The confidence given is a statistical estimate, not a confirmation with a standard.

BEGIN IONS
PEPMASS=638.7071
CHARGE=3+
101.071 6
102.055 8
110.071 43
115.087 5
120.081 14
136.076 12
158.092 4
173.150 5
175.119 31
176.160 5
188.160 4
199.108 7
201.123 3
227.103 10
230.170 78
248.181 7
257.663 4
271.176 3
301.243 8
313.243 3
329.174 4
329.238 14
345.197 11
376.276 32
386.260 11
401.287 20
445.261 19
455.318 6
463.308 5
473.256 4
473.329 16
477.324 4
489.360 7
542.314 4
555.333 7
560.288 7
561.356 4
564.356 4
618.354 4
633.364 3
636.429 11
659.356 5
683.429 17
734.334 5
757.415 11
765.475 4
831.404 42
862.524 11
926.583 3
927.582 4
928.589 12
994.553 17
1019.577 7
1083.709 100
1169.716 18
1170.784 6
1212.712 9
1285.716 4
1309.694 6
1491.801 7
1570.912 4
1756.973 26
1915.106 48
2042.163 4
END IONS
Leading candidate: [TMT6plex]-DQSVGDPK[TMT6plex]IDLIR [high, 99%]
Chemical formula: C78[13C]8H146N20[15N]2O26
Theoretical neutral mass: 1913.0988 Da
Intensity explained: 44%
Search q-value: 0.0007
Taxon: Homo sapiens
Observed mass: 1913.099 Da
Peak annotations: y7 (1083.71), whole tag (230.17), b6 (831.40), y1 (175.12), y3 (401.29), a2 (445.26), int DPK[TMT6plex]I (683.43), b10++ (757.42), b1 (345.20), b3 (560.29), immonium Q (101.07), b4 (659.36), b2 (473.26), y1-NH3 (158.09), b8 (1285.72), y2-NH3 (271.18)

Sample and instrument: The sample comes from Homo sapiens. Sample details: material: esophageal biopsy; multiplexed: Barrett's esophagus, paired adjacent normal and non-Barrett's control biopsies. Digestion enzyme: trypsin. MS/MS acquired on Q Exactive HF-X. These are deconvoluted peaks, so an ion of higher charge, the precursor included, can appear at its 1+ m/z.